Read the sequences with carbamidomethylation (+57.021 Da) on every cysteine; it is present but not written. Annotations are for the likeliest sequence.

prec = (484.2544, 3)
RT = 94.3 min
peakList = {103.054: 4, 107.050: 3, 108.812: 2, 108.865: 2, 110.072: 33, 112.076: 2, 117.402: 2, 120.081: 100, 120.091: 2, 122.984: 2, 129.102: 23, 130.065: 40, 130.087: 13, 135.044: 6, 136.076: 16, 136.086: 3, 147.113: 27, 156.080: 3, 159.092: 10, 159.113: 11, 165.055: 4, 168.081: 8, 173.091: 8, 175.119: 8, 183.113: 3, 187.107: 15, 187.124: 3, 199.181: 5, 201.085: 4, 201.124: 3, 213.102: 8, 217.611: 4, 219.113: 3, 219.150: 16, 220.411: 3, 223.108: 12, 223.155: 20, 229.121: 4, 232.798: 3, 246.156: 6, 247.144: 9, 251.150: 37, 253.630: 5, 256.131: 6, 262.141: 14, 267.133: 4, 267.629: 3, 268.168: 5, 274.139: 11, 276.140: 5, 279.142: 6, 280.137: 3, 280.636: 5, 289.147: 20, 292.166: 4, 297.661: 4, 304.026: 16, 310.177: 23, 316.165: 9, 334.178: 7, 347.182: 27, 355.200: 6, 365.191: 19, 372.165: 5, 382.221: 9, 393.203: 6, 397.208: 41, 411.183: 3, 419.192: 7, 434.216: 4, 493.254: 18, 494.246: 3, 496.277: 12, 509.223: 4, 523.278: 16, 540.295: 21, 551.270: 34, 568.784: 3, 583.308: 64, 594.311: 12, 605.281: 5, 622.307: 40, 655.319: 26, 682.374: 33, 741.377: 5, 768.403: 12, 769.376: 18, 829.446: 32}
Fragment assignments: 147.113 is y1 +K; 310.177 is y2 +Y; 397.208 is y3 +S; 496.277 is y4 +V; 583.308 is y5 +S; 682.374 is y6 +V; 829.446 is y7 +F; 251.150 is b2 +HI; 365.191 is b3 +N; 551.270 is b4 +W; 276.140 is b4^2; 622.307 is b5 +A; 769.376 is b6 +F; 129.102 is y1-H2O; 130.087 is y1-NH3; 292.166 is y2-H2O; 347.182 is b3-H2O; 267.133 is b4-H2O^2; 267.629 is b4-NH3^2; 605.281 is b5-NH3; 223.155 is a2; 523.278 is a4; 594.311 is a5; 741.377 is a6; 159.113 is int. VS-CO; 187.107 is int. VS; 219.113 is int. AF; 219.150 is int. FV-CO; 247.144 is int. FV; 256.131 is int. SVS-H2O; 274.139 is int. SVS; 316.165 is int. FVS-H2O; 334.178 is int. FVS; 372.165 is int. NWA; 110.072 is imm. H; 120.081 is imm. F; 136.076 is imm. Y; 159.092 is imm. W
Call: HINWAFVSVSYK (0.99)
Molecular formula: C70H99N17O17
Monoisotopic mass: 1449.7405 Da
Error: +0.6 ppm
Matched intensity: 68%
Bonds covered: 10 of 11
From protein: Superoxide dismutase (sodF, A0AAI8MN44)
Location: 180-191
Taxon: Helicobacter cinaedi
Order taken from the database: H1-I2

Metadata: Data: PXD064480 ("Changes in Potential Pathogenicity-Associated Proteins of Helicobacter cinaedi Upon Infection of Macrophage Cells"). Material from Helicobacter cinaedi CCUG 18818 = ATCC BAA-847 was analysed. Sample conditions: strain: ATCC BAA-847. The enzyme used for digestion was trypsin. Measurements were performed with Q Exactive HF as the instrument.